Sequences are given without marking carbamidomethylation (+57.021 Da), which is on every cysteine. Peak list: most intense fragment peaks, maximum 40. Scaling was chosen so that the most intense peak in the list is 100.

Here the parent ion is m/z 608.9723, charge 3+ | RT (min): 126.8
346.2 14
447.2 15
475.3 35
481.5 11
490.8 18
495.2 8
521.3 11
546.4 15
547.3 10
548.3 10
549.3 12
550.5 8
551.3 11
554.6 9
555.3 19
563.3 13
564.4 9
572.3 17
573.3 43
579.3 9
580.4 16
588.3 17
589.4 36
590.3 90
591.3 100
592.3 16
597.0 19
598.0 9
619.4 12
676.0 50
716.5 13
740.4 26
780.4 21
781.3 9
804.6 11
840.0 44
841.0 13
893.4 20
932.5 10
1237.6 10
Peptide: (+27.99)-HATALEELSEQLEQAK
Conf.: 0.80
Ion assignments: 346.2 y3; 447.2 b8++; 475.3 y4; 490.8 b9++; 546.4 b10-H2O++; 555.3 b10++; 588.3 y5; 619.4 b11++; 676.0 b12++; 716.5 y6; 740.4 b13++; 780.4 b7; 781.3 b7 iso1; 804.6 b14++; 840.0 b15++; 893.4 b8; 932.5 y8; 1237.6 b11

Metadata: This sample is of Homo sapiens origin. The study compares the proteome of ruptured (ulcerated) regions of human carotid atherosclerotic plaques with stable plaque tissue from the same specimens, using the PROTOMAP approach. The digest was prepared with trypsin. MS2 fragmentation method: CID. Low-resolution MS/MS; allow 0.5 m/z on fragment masses.